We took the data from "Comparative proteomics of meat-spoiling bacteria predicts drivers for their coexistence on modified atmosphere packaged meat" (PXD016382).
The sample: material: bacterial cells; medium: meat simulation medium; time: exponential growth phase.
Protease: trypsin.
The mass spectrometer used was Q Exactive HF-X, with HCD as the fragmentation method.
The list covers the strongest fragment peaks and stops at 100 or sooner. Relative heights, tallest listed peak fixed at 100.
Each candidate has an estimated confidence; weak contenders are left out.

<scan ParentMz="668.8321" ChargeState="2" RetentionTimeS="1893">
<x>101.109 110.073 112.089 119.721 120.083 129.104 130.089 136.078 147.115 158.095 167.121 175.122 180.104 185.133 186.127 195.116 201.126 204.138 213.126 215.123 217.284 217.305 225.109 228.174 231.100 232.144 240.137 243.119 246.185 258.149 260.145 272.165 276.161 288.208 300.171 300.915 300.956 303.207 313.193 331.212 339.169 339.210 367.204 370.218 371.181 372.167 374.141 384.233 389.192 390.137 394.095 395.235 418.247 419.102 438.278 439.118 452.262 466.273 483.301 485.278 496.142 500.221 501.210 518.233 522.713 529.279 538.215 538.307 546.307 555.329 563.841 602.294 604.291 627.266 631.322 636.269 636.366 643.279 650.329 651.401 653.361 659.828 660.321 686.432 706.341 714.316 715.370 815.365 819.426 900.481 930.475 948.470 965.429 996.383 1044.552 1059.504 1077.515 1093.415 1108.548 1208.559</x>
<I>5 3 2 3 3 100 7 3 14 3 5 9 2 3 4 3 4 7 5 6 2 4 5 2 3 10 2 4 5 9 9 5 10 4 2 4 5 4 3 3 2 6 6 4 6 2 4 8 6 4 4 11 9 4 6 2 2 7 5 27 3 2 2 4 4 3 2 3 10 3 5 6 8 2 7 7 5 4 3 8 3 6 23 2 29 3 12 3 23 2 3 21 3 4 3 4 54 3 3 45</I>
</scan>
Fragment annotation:
175.12 y1
232.14 y2
331.21 y3
418.25 y4
546.31 y5
706.34 y6
819.43 y7
948.47 y8
1077.52 y9
1208.56 y10
260.15 b2
389.19 b3
518.23 b4
631.32 b5
158.10 y1-NH3
529.28 y5-NH3
1059.50 y9-H2O
243.12 b2-NH3
371.18 b3-H2O
372.17 b3-NH3
500.22 b4-H2O
501.21 b4-NH3
101.11 a1
659.83 parent-H2O++
660.32 parent-NH3++
390.14 MEE internal
112.09 imm R-NH3
Proposed sequence: KMEELC[Carbamidomethyl]QSVGR
Confidence in the match: very strong, 99%
Runners-up: n/a
Mods: carbamidomethylation on C6 | Chemical formula: C53H93N17O19S2 | Precursor error: +16.6 ppm | Cleavages seen: 10 of 10 | Precursor neutral mass: 1335.650 Da | Order not shown by the fragments: none